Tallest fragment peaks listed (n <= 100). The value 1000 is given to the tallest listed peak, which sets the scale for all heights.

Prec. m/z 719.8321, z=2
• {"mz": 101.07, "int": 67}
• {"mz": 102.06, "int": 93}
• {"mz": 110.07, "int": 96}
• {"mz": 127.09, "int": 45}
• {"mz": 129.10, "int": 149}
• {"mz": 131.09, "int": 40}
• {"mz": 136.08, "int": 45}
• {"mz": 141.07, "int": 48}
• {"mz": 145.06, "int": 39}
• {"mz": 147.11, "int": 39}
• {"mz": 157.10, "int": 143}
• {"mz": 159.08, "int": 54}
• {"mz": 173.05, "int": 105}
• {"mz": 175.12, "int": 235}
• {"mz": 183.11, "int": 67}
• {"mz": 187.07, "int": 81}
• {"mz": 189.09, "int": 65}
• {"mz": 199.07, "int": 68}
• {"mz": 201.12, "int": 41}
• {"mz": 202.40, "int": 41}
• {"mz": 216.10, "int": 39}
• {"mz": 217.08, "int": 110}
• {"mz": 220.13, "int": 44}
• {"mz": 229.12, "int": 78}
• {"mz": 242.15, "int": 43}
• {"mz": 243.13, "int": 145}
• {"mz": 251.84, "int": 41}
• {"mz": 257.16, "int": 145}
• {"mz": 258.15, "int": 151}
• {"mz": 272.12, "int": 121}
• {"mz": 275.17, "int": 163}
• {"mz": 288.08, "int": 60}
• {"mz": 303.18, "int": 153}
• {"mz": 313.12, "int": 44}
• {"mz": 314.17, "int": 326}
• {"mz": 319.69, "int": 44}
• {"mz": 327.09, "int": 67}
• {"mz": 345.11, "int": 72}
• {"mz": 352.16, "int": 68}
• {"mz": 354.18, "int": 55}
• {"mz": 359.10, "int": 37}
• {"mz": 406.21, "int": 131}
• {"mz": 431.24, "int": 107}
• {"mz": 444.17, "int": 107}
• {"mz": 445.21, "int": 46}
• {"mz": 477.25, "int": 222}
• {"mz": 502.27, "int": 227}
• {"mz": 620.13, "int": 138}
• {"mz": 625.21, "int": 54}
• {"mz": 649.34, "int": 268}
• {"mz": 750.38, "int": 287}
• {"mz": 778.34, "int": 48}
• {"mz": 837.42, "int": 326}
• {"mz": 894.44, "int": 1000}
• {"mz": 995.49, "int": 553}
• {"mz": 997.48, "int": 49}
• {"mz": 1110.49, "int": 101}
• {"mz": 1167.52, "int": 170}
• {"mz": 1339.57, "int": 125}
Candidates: {"VGDGDTGSTFAQGAR": "99%"}
Modified residues: none
Mass error: +0.8 ppm
Backbone bonds with an ion: 11 of 14
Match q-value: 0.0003
Neutral mass: 1437.650 Da
Explained peaks: 175.12 is y1 +R | 303.18 is y3 +GA | 431.24 is y4 +Q | 502.27 is y5 +A | 649.34 is y6 +F | 750.38 is y7 +T | 837.42 is y8 +S | 894.44 is y9 +G | 995.49 is y10 +T | 157.10 is b2 +VG | 272.12 is b3 +D | 444.17 is b5 +GD | 129.10 is a2 | 141.07 is TG-H2O internal | 145.06 is GS internal | 159.08 is TG internal | 173.05 is GD internal | 189.09 is ST internal | 199.07 is DT-H2O internal | 217.08 is DT internal | 288.08 is DGD internal | 345.11 is GDGD internal | 101.07 is imm(Q)

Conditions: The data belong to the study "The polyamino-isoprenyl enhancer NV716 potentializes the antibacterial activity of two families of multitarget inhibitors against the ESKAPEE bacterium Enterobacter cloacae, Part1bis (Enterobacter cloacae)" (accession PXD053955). The sample was obtained from Enterobacter cloacae. Experimental condition: strain: ATCC 23355; material: cell lysate; extract: streptavidin enrichment of click-labelled proteins. The peptides result from digestion with trypsin. Measured on Q Exactive Plus. Peaks come from MaxQuant's processed lists, in which most multiply charged fragments are given as 1+.